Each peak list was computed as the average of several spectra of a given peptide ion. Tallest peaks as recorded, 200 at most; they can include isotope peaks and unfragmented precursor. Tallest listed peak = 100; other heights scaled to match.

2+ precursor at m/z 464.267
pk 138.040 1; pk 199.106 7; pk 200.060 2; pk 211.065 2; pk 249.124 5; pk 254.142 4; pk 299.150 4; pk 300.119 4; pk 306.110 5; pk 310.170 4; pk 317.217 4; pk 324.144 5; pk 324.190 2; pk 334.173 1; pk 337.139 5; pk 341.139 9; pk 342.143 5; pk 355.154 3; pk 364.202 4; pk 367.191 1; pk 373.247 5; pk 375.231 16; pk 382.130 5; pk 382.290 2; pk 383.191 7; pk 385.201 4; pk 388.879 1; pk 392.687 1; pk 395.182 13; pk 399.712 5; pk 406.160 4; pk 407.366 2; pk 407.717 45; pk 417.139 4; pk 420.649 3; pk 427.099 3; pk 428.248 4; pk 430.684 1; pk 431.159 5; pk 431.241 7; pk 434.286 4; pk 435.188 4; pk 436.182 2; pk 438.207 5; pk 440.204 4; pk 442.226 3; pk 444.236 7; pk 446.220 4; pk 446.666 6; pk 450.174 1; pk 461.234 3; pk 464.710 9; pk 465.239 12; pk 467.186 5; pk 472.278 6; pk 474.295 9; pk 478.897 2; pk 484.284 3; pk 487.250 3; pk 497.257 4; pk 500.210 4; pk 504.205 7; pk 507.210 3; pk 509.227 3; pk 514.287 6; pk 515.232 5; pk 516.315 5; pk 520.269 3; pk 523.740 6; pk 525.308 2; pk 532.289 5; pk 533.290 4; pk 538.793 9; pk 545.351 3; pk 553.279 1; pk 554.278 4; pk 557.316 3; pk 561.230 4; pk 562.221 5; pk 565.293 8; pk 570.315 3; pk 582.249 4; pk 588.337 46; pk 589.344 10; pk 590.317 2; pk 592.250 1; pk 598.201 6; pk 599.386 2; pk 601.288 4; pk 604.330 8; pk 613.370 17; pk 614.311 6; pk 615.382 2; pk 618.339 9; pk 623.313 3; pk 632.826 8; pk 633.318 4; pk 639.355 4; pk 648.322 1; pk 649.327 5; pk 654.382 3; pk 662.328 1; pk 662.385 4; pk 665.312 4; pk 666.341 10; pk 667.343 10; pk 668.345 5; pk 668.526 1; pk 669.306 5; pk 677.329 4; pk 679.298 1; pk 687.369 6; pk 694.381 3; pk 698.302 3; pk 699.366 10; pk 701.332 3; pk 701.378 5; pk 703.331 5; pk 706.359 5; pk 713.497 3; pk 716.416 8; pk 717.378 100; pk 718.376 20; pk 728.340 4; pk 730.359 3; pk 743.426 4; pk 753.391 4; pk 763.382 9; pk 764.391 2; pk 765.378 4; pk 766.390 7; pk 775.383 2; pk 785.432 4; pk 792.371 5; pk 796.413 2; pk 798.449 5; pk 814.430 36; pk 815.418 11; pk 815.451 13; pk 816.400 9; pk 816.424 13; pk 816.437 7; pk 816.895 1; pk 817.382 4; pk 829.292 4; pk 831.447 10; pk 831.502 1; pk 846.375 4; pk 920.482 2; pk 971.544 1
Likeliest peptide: LPENVSLR
Probability correct: 0.99
Molecular formula: C40H70N12O13
Explained intensity: 33%
Cleavages seen: 5 of 7
Assigned peaks: 717.378 -> y6, 588.337 -> y5, 407.717 -> y7^2, 814.430 -> y7, 718.376 -> y6 iso1, 375.231 -> y3, 589.344 -> y5 iso1, 699.366 -> y6-H2O, 474.295 -> y4, 341.139 -> internal PEN, 440.204 -> internal PENV, 796.413 -> y7-H2O

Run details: Derived from Zea mays. The peptide ions were fragmented by CID.